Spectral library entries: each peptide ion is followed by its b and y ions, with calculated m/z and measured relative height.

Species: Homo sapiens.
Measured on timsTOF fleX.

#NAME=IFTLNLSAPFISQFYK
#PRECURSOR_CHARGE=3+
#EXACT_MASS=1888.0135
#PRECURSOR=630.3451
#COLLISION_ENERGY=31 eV
   peak_mz    rel_int annotation
================================
  457.2445        700         y3
  515.2739        746       y8++
  589.3344        149         b5
  672.3351        999         y5
  785.4192        655         y6
  860.4876        700         b8
  932.4876        562         y7
 1029.5404        804         y8
 1187.6095        632        y10
//

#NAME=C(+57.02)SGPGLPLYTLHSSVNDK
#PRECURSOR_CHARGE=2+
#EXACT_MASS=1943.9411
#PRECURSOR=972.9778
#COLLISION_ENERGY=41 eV
   peak_mz    rel_int annotation
================================
  305.0914        364         b3
  475.2511        439         y4
  562.2831        405         y5
  572.2497        560         b6
  786.3741        999         y7
  899.4581        574         y8
  945.4499        344         b9
 1046.4976        317        b10
 1163.5691        479        y10
 1373.7059        196        y12
 1383.6726        391        b13
//

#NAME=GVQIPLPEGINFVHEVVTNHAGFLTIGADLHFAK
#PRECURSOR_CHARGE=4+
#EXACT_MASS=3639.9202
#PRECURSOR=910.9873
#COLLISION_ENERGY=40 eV
   peak_mz    rel_int annotation
================================
  285.1557        650         b3
  365.2183        848         y3
  398.2398        990         b4
  495.2926        679         b5
  502.2773        735         y4
  608.3766        999         b6
  615.3613        565         y5
  730.3882        500         y6
  799.4279        226      y15++
  834.4720        547         b8
  858.4468        641         y8
  865.4672        198      b16++
  891.4935        565         b9
  971.5309        104         y9
 1072.5786        283        y10
 1139.0924        528      y21++
 1185.6626        330        y11
 1319.1823        707      y24++
 1460.7897        537        y14
 1517.2827        368      y28++
//

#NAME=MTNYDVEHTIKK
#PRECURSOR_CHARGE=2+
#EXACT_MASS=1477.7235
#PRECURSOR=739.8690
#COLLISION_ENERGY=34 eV
   peak_mz    rel_int annotation
================================
  347.1384        757         b3
  625.2286        414         b5
  626.3984        999         y5
  724.2971        949         b6
  755.4410        636         y6
  853.3397        666         b7
  854.5094        605         y7
  969.5364        726         y8
 1132.5997        293         y9
 1204.5303        717        b10
//

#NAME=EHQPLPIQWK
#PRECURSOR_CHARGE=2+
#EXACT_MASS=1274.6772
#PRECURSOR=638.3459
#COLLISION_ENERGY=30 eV
   peak_mz    rel_int annotation
================================
  267.1088        701         b2
  395.1674        588         b3
  461.2507        453         y3
  605.3042        588         b5
  671.3875        822         y5
  784.4716        340         y6
  881.5244        999         y7
 1009.5829        545         y8
//

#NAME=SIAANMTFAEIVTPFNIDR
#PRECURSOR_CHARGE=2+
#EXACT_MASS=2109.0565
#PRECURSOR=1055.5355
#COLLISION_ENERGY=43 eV
   peak_mz    rel_int annotation
================================
  272.1605        401         b3
  290.1459        529         y2
  343.1976        337         b4
  403.2299        502         y3
  517.2729        235         y4
  588.2810        406         b6
  664.3413        262         y5
  689.3287        438         b7
  761.3940        999         y6
  836.3971        150         b8
  862.4418        801         y7
  907.4342        235         b9
  961.5101        406         y8
 1036.4768        128        b10
 1074.5942        529         y9
 1149.5609        326        b11
 1203.6368        208        y10
 1248.6293        187        b12
 1274.6740        139        y11
 1349.6770        320        b13
 1421.7423        128        y12
 1522.7900        299        y13
 1593.7981        235        b15
//

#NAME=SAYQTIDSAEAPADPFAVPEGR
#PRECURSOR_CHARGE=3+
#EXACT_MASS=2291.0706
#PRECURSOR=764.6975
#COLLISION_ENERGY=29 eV
   peak_mz    rel_int annotation
================================
  436.7349        846       y8++
  458.2358        999         y4
  494.2484        657       y9++
  551.2460        747         b5
  613.8118        837      y12++
  628.3413        576         y6
  775.4097        324         y7
  779.3570        225         b7
  814.8812        954      y16++
  866.3890        414         b8
  871.4232        306      y17++
  872.4625        603         y8
 1137.5059        423        b11
//

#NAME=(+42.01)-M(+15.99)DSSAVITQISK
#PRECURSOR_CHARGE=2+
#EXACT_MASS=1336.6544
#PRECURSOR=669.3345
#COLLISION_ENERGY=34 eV
   peak_mz    rel_int annotation
================================
  392.1122        669         b3
  475.2875        594         y4
  576.3351        254         y5
  649.2498        226         b6
  689.4192        999         y6
  788.4876        613         y7
  859.5247        519         y8
  946.5568        575         y9
 1033.5887        707        y10
 1148.6157        349        y11
//

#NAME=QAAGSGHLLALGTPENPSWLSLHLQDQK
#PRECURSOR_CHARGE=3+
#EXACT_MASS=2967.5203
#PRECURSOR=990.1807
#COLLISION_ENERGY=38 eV
   peak_mz    rel_int annotation
================================
  328.1616        504         b4
  390.1983        574         y3
  518.2569        336         y4
  541.3036        999       y9++
  609.2739        574         b7
  631.3409        732         y5
  634.3433        326      y10++
  722.3580         99         b8
  726.3857        603      y12++
  768.3999        336         y6
  896.4548        475      y15++
  906.4792        633        b10
  946.9787        396      y16++
  968.5160        485         y8
 1001.0131        939      b20++
 1019.5632        574        b11
 1032.0315        663      y18++
 1081.6000        435         y9
 1169.6006        208      b23++
 1177.6324        524        b13
 1226.1426        129      b24++
 1267.6793        574        y10
 1347.6853        594      b26++
 1451.7642        208        y12
//

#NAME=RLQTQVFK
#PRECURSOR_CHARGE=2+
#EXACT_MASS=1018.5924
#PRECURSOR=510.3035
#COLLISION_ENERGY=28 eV
   peak_mz    rel_int annotation
================================
  294.1812        252         y2
  393.2496        135         y3
  398.2510        240         b3
  499.2987        123         b4
  627.3573        665         b5
  726.4257        999         b6
  750.4145         82         y6
  863.4985        119         y7
  873.4941        468         b7
//

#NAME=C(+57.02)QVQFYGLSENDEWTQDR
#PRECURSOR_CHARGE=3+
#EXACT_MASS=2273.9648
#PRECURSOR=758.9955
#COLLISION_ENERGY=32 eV
   peak_mz    rel_int annotation
================================
  289.0965        620         b2
  290.1459        827         y2
  418.2045        577         y3
  475.2041        568       y7++
  516.2235        990         b4
  519.2521        396         y4
  532.2256        999       y8++
  596.7469        784       y9++
  663.2919        680         b5
  705.3315        586         y5
  725.3157        603      y12++
  826.3552        319         b6
  834.3741        594         y6
  883.3767        405         b7
  949.4010        112         y7
  996.4608        749         b8
 1063.4440        474         y8
 1083.4928        456         b9
 1192.4866        456         y9
 1212.5354        267        b10
//